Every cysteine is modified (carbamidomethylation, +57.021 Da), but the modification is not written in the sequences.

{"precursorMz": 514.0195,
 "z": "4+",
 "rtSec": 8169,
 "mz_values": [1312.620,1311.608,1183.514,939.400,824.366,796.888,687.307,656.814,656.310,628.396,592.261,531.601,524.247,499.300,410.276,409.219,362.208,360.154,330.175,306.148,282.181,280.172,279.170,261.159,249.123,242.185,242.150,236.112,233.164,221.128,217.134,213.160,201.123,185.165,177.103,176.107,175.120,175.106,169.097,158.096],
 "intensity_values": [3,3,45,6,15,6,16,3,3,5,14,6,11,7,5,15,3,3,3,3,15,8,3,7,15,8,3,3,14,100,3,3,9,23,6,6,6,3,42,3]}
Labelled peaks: 175.120 y1 +R | 409.219 y3 +FS | 524.247 y4 +D | 687.307 y5 +Y | 824.366 y6 +H | 939.400 y7 +D | 1183.514 y9 +PF | 592.261 y9²⁺ | 1311.608 y10 +K | 656.310 y10²⁺ | 796.888 y13²⁺ +PAI | 531.601 y13³⁺ | 249.123 b2 +TF | 362.208 b3 +I | 221.128 a2 | 169.097 internal PA | 185.165 internal IV-CO | 213.160 internal IV | 233.164 internal FI-CO | 242.185 internal IK | 261.159 internal FI | 282.181 internal PAI | 360.154 internal PFD | 410.276 internal PAIK | 656.814 y10²⁺ 13C | 1312.620 y10 13C
Best hit: TFIVPAIKPFDHYDFSR (firm, 99%)
Modified residues: none
Share of listed intensity explained: 86%
Bond coverage: 11 of 16
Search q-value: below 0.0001
From protein: Calmodulin-regulated spectrin-associated protein 2 (Camsap2, Q8C1B1)
Taxon: Mus musculus
Precursor neutral mass: 2052.049 Da
Residues whose order the peaks leave open: T1-F2, P5-I7, P9-F10, F15-S16

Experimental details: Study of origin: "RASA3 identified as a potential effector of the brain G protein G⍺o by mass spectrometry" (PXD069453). Source species: Mus musculus. Experimental condition: material: whole brain lysate immunoprecipitate; treatment: control IgG IP; extract: gel plug in-gel tryptic digest. Digestion was done with trypsin. Tandem mass spectra were obtained on Q Exactive Plus.